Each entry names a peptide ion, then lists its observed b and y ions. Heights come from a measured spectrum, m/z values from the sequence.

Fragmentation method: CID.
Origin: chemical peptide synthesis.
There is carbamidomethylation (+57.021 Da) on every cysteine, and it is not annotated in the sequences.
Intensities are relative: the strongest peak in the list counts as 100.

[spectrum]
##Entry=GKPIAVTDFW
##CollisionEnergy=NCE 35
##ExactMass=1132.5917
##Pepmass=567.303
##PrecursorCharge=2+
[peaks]
186.1237 | 13 b2
205.0972 | 25 y1
283.1765 | 2 b3
352.1656 | 52 y2
396.2605 | 23 b4
465.2582 | 3 b9^2
467.1925 | 31 y3
538.7924 | 13 y9^2
667.3086 | 37 y5
738.3457 | 28 y6
782.4407 | 25 b8
929.5091 | 100 b9
948.4825 | 58 y8

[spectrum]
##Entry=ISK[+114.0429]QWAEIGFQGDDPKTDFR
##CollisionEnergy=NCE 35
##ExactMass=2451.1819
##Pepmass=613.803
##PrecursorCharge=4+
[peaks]
201.1234 | 1 b2
322.1874 | 22 y2
333.6821 | 1 y5^2
379.2032 | 1 b5^2
382.2085 | 20 y6^2
393.5194 | 1 y10^3
414.7218 | 12 b6^2
439.7220 | 3 y7^2
442.5422 | 5 y11^3
443.2613 | 5 b3
461.5493 | 4 y12^3
479.2431 | 13 b7^2
497.2354 | 1 y8^2
499.2440 | 25 y13^3
525.7462 | 25 y9^2
535.7851 | 29 b8^2
538.2620 | 3 y4
542.2582 | 6 y14^3
564.2958 | 21 b9^2
565.9373 | 7 y15^3
571.3198 | 5 b4
589.7755 | 15 y10^2
627.9637 | 6 y16^3
637.8300 | 3 b10^2
638.9830 | 2 b16^3
663.3097 | 32 y11^2
670.6499 | 2 y17^3
691.8204 | 100 y12^2
701.8593 | 6 b11^2
711.0079 | 3 b18^3
730.3701 | 2 b12^2
748.3624 | 23 y13^2
751.3625 | 8 y18^3
757.3992 | 7 b5
760.0307 | 1 b19^3
763.4097 | 5 y6
780.3732 | 5 y19^3
787.8835 | 1 b13^2
812.8837 | 26 y14^2
828.4363 | 9 b6
845.3970 | 14 b14^2
848.4023 | 5 y15^2
941.4420 | 2 y16^2
957.4789 | 16 b7
1005.4713 | 1 y17^2
1070.5629 | 2 b8
1127.5844 | 1 b9

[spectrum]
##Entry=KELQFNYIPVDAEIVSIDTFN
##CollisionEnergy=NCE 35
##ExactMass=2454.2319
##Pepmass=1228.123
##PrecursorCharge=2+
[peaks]
371.2289 | 1 b3
496.2038 | 2 y4
609.2878 | 3 y5
646.3559 | 2 b5
696.3199 | 6 y6
760.3988 | 2 b6
795.3883 | 6 y7
880.4669 | 2 b15^2
908.4724 | 4 y8
923.4622 | 11 b7
923.9829 | 7 b16^2
980.5250 | 5 b17^2
1036.5463 | 100 b8
1037.5150 | 26 y9
1088.5623 | 10 b19^2
1108.5521 | 3 y10
1133.5990 | 4 b9
1162.0964 | 16 b20^2
1232.6674 | 1 b10
1347.6943 | 7 b11
1418.7314 | 7 b12
1419.7002 | 55 y13
1532.7843 | 8 y14
1547.7740 | 5 b13
1660.8582 | 10 b14
1759.9265 | 19 b15
1809.8905 | 1 y16
1846.9585 | 2 b16
1956.9590 | 1 y17
1960.0426 | 5 b17

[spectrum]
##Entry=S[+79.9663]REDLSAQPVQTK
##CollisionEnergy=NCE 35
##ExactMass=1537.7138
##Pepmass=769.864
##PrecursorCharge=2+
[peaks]
248.1605 | 5 y2
324.1068 | 2 b2
376.2191 | 11 y3
420.1684 | 2 b7^2
453.1494 | 14 b3
484.1977 | 7 b8^2
486.2797 | 2 y9^2
532.7241 | 4 b9^2
568.1763 | 25 b4
572.3402 | 100 y5
582.2582 | 51 b10^2
608.3144 | 5 y11^2
646.2875 | 3 b11^2
681.2604 | 16 b5
686.3650 | 33 y12^2
696.8114 | 8 b12^2
700.3988 | 12 y6
839.3295 | 10 b7
858.4680 | 15 y8
967.3881 | 48 b8
971.5520 | 40 y9
1086.5790 | 12 y10
1163.5093 | 11 b10
1215.6216 | 5 y11
1291.5679 | 12 b11
1392.6155 | 3 b12

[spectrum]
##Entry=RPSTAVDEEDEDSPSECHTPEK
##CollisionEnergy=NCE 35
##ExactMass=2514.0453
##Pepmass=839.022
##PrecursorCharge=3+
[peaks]
254.1611 | 8 b2
341.1932 | 3 b3
373.2082 | 51 y3
386.1763 | 6 y6^2
428.7116 | 6 b8^2
442.2408 | 4 b4
450.6976 | 4 y7^2
474.2558 | 24 y4
493.2329 | 3 b9^2
494.2137 | 4 y8^2
513.2780 | 10 b5
542.7401 | 56 y9^2
550.7463 | 11 b10^2
586.2560 | 100 y10^2
611.3148 | 21 y5
612.3464 | 42 b6
615.2676 | 15 b11^2
643.7695 | 20 y11^2
672.7811 | 45 b12^2
708.2908 | 17 y12^2
716.2971 | 27 b13^2
727.3734 | 56 b7
764.8235 | 4 b14^2
765.8043 | 24 y13^2
771.3454 | 25 y6
808.3395 | 14 b15^2
830.3256 | 52 y14^2
856.4159 | 24 b8
872.8608 | 8 b16^2
894.8469 | 24 y15^2
900.3880 | 11 y7
952.8762 | 8 b17^2
985.4585 | 28 b9
987.4200 | 14 y8
1001.8945 | 3 y17^2
1021.4056 | 30 b18^2
1037.4131 | 4 y18^2
1071.9294 | 92 b19^2
1084.4728 | 69 y9
1087.9370 | 21 y19^2
1100.4855 | 51 b10
1120.4558 | 4 b20^2
1131.4530 | 8 y20^2
1171.5048 | 27 y10
1179.9794 | 21 y21^2
1184.9772 | 25 b21^2
1229.5281 | 21 b11
1286.5317 | 15 y11
1344.5551 | 69 b12
1415.5743 | 7 y12
1431.5870 | 27 b13
1530.6013 | 7 y13
1615.6719 | 1 b15
1744.7144 | 3 b16

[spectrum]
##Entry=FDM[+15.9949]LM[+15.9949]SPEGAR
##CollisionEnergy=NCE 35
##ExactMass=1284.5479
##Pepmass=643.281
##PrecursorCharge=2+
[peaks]
246.1561 | 3 y2
263.1026 | 4 b2
303.1775 | 15 y3
410.1380 | 26 b3
432.2201 | 4 y4
438.7158 | 1 y8^2
512.2335 | 39 y9^2
523.2221 | 51 b4
529.2729 | 49 y5
569.7470 | 7 y10^2
616.3049 | 100 y6
670.2575 | 33 b5
757.2896 | 16 b6
763.3403 | 52 y7
854.3423 | 2 b7
876.4244 | 30 y8
983.3849 | 8 b8
1023.4598 | 4 y9
1040.4064 | 2 b9
1111.4435 | 12 b10
1138.4867 | 1 y10

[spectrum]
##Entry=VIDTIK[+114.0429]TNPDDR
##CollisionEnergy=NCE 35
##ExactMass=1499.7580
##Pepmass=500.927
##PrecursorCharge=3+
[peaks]
175.1190 | 2 y1
213.1598 | 10 b2
251.6164 | 3 y4^2
290.1459 | 10 y2
308.6379 | 1 y5^2
328.1867 | 2 b3
359.1617 | 3 y6^2
392.7318 | 1 b6^2
429.2344 | 3 b4
443.2556 | 2 b7^2
480.2307 | 7 y7^2
536.7727 | 3 y8^2
542.3184 | 5 b5
587.2966 | 6 y9^2
616.2686 | 3 y5
644.8101 | 100 y10^2
701.3521 | 3 y11^2
717.3162 | 2 y6
784.4564 | 1 b6
999.5469 | 2 b8

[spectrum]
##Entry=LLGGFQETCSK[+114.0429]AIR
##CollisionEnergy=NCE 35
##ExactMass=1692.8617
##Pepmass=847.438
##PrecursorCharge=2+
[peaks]
288.2030 | 5 y2
341.2183 | 2 b4
359.2401 | 14 y3
475.2478 | 2 y7^2
488.2867 | 4 b5
601.3780 | 8 y4
603.7984 | 5 y9^2
616.3453 | 7 b6
668.3217 | 3 b11^2
677.3326 | 12 y10^2
688.4100 | 22 y5
703.8403 | 2 b12^2
705.8433 | 15 y11^2
734.3541 | 100 y12^2
745.3879 | 9 b7
760.3823 | 2 b13^2
790.8961 | 33 y13^2
949.4884 | 45 y7
1006.4662 | 3 b9
1078.5310 | 34 y8
1093.4983 | 1 b10
1206.5896 | 24 y9
1335.6361 | 5 b11
1353.6580 | 5 y10
1406.6732 | 4 b12
1410.6794 | 1 y11
1467.7009 | 6 y12
1519.7573 | 13 b13

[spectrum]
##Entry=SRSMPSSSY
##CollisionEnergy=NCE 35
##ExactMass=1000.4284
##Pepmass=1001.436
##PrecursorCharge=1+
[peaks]
331.1725 | 11 b3
356.1452 | 4 y3
443.1772 | 2 y4
462.2129 | 21 b4
540.2300 | 100 y5
559.2657 | 3 b5
646.2977 | 8 b6
671.2705 | 14 y6
733.3298 | 12 b7
758.3026 | 5 y7
820.3618 | 37 b8
914.4036 | 5 y8

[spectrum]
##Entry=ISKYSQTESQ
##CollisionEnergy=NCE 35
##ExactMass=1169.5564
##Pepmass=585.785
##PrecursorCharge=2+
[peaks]
201.1234 | 6 b2
234.1084 | 60 y2
329.2183 | 16 b3
363.1510 | 10 y3
464.1987 | 70 y4
469.2349 | 2 b8^2
485.7274 | 11 y8^2
492.2816 | 39 b4
512.7509 | 8 b9^2
529.2435 | 12 y9^2
579.3137 | 15 b5
592.2573 | 11 y5
679.2893 | 28 y6
707.3723 | 85 b6
808.4199 | 32 b7
842.3527 | 49 y7
937.4625 | 100 b8
970.4476 | 38 y8
1024.4945 | 76 b9
1057.4796 | 22 y9

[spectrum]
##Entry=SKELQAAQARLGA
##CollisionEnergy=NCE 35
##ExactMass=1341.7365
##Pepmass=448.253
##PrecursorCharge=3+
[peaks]
147.0764 | 2 y2
216.1343 | 9 b2
244.1530 | 1 y5^2
260.1605 | 4 y3
293.6634 | 10 b5^2
308.1823 | 20 y6^2
329.1819 | 13 b6^2
343.7008 | 19 y7^2
345.1768 | 2 b3
364.7005 | 86 b7^2
379.2194 | 13 y8^2
416.2616 | 14 y4
428.7298 | 29 b8^2
458.2609 | 7 b4
464.2484 | 9 b9^2
487.2987 | 64 y5
499.7907 | 3 y10^2
542.2989 | 22 b10^2
564.3120 | 8 y11^2
586.3195 | 16 b5
598.8409 | 23 b11^2
615.3573 | 100 y6
627.3517 | 24 b12^2
628.3595 | 8 y12^2
657.3566 | 16 b6
686.3944 | 8 y7
728.3937 | 13 b7
757.4315 | 5 y8

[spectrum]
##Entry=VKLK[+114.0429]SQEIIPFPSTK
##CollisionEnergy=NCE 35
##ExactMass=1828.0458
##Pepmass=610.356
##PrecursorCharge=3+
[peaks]
228.1707 | 1 b2
292.2000 | 6 b4^2
338.6869 | 13 y6^2
341.2547 | 2 b3
395.2289 | 5 y7^2
399.7452 | 1 b6^2
432.2453 | 4 y4
464.2665 | 4 b7^2
520.8086 | 35 b8^2
577.3506 | 100 b9^2
579.3137 | 2 y5
580.3215 | 2 y10^2
583.3926 | 4 b4
625.8770 | 1 b10^2
670.4246 | 1 b5
676.3665 | 95 y6
699.4112 | 4 b11^2
789.4505 | 12 y7
791.4536 | 1 b13^2
798.4832 | 2 b6
801.4485 | 5 y13^2
841.9774 | 1 b14^2
902.5346 | 3 y8
927.5258 | 3 b7
1040.6099 | 3 b8
1153.6940 | 4 b9

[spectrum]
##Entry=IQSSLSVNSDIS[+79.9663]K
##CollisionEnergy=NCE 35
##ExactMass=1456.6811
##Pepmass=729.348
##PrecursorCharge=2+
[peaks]
242.1499 | 37 b2
314.1112 | 10 y2
329.1819 | 18 b3
372.1522 | 6 y6^2
416.2140 | 8 b4
421.6864 | 10 y7^2
427.1952 | 3 y3
465.2024 | 6 y8^2
529.2980 | 35 b5
542.2222 | 8 y4
565.2605 | 9 y10^2
608.7765 | 3 y11^2
616.3301 | 94 b6
629.2542 | 18 y5
672.8058 | 33 y12^2
715.3985 | 13 b7
743.2971 | 31 y6
829.4414 | 2 b8
842.3655 | 20 y7
916.4734 | 4 b9
929.3976 | 69 y8
1031.5004 | 16 b10
1042.4817 | 14 y9
1129.5137 | 14 y10
1144.5845 | 4 b11
1216.5457 | 100 y11
1311.5828 | 3 b12